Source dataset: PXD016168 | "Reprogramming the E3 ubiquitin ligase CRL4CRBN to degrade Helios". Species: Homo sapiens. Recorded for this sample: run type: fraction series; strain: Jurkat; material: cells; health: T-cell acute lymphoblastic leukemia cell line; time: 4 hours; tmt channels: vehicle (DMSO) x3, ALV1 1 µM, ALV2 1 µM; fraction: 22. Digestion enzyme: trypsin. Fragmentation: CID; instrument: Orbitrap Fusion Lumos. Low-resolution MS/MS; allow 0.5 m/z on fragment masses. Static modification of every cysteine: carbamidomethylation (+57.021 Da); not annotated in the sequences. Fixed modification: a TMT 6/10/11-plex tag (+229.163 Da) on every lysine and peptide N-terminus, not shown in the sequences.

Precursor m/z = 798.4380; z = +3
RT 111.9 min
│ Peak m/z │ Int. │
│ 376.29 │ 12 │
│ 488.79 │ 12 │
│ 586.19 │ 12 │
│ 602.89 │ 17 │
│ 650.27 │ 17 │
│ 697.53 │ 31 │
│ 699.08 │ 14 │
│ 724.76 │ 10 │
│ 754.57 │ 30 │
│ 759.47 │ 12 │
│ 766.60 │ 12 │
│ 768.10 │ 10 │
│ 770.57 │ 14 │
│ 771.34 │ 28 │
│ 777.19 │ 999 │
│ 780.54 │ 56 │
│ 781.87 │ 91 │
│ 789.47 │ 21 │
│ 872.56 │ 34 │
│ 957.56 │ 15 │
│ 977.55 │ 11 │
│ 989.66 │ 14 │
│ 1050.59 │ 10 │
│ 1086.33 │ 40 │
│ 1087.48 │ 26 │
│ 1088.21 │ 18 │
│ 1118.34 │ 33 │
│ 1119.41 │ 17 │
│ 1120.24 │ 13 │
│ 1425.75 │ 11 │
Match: WSM(ox)PELAEVEENKK (prob. 90%)
Modifications: oxidation on M3
Chemical formula: C98[13C]12H176N21[15N]3O32S
Mass error: +0.2 ppm
Cleavages seen: 1 of 13
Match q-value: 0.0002
Source protein: Chromodomain-helicase-DNA-binding protein 4 (CHD4, Q14839)
Species: Homo sapiens
Neutral mass: 2392.292 Da
Residues whose order the peaks leave open: W1-M3, P4-K14
Fragment ions: 872.56: y11(2+)